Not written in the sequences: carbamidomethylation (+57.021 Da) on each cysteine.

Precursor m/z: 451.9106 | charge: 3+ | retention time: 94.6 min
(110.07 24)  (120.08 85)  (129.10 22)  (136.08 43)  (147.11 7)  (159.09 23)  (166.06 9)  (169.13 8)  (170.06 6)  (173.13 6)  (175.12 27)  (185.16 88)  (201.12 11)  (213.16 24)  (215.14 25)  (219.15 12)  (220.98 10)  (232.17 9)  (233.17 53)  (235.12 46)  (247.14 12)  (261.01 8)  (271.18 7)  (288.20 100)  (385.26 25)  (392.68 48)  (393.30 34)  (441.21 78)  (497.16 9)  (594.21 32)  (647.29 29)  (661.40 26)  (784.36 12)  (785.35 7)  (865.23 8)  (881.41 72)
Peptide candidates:
1. IVFLPHEDDLR [very high]
Precursor mass error: +0.8 ppm
Bond coverage: 6 of 10
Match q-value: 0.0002
Precursor neutral mass: 1352.710 Da
Identified fragments:
110.07 → immonium H
120.08 → immonium F
175.12 → y1
185.16 → a2
213.16 → b2
219.15 → internal-VF-CO
235.12 → internal-PH
247.14 → internal-VF
271.18 → y2-NH3
288.20 → y2
392.68 → y6++
441.21 → y7++
497.16 → internal-HEDD
594.21 → internal-PHEDD
647.29 → y5
784.36 → y6
881.41 → y7

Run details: The enzyme used for digestion was trypsin. Instrument: Q Exactive HF (fragmentation by HCD).